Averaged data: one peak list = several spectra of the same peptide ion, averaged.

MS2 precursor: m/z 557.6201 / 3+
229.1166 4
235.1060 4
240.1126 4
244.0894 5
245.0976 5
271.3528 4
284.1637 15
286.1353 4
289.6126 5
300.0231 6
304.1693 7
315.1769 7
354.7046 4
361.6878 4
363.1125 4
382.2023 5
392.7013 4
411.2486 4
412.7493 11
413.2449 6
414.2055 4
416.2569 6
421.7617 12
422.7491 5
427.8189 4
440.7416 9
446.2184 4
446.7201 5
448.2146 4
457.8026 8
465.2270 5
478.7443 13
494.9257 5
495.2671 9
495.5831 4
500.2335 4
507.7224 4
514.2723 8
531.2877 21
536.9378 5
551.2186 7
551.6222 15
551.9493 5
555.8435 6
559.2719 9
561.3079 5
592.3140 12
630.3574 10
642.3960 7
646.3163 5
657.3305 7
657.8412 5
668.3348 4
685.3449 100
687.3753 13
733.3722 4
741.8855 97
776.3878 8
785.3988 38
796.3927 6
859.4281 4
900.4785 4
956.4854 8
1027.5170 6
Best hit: TSLGERAPGDGVNLER, 99%
Theoretical neutral mass: 1669.8384 Da | Explained intensity: 62% | Backbone bonds with an ion: 10 of 15 | Order taken from the database: G4-E5, G9-D10, N13-R16
Matched peaks: 284.16 b3-H2O; 392.70 y7-H2O++; 414.21 int GERA; 478.74 y9++; 494.93 y14+++; 495.27 y14+++ isotope; 531.29 y4; 551.62 p-H2O+++; 551.95 p-NH3+++; 592.31 y11++; 630.36 y5; 685.34 y13++; 687.38 y6; 733.37 y14-NH3++; 741.89 y14++; 776.39 y15-H2O++; 785.40 y15++; 859.43 y8; 956.49 y9; 1027.52 y10

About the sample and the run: Sampled organism(s): Zea mays. Spectra were acquired by CID fragmentation.